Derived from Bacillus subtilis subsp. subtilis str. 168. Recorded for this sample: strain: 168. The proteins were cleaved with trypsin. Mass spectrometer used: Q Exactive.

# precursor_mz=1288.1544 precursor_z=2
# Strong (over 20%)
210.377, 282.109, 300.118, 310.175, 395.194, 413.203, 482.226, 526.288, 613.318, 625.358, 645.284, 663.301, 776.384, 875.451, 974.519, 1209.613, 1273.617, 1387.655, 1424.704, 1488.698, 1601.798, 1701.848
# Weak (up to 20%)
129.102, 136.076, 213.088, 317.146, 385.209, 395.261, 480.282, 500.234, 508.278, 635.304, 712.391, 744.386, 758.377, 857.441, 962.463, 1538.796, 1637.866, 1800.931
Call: YSPDSIIVVLTNPVDAM(ox)TYAVYK [0.99]
Modified residues: oxidation on M17; Chemical formula: C118H183N25O37S; Mass error: +0.6 ppm; Cleavages seen: 11 of 22; Protein match: Malate dehydrogenase (mdh, P49814); Location: 114-136; Measured neutral mass: 2574.294 Da
Peaks accounted for: y1-H2O at 129.102, imm Y at 136.076, int PD at 213.088, int SPD-H2O at 282.109, int SPD at 300.118, y2 at 310.175, int PDSI at 413.203, y4 at 480.282, int PDSII at 526.288, int PDSIIV at 625.358, a6 at 635.304, b6-H2O at 645.284, b6 at 663.301, y6 at 744.386, b7-H2O at 758.377, b7 at 776.384, b8-H2O at 857.441, b8 at 875.451, y8 at 962.463, b9 at 974.519, y11-CH4SO at 1209.613, y11 at 1273.617, y12 at 1387.655, y13-CH4SO at 1424.704, y13 at 1488.698, y14 at 1601.798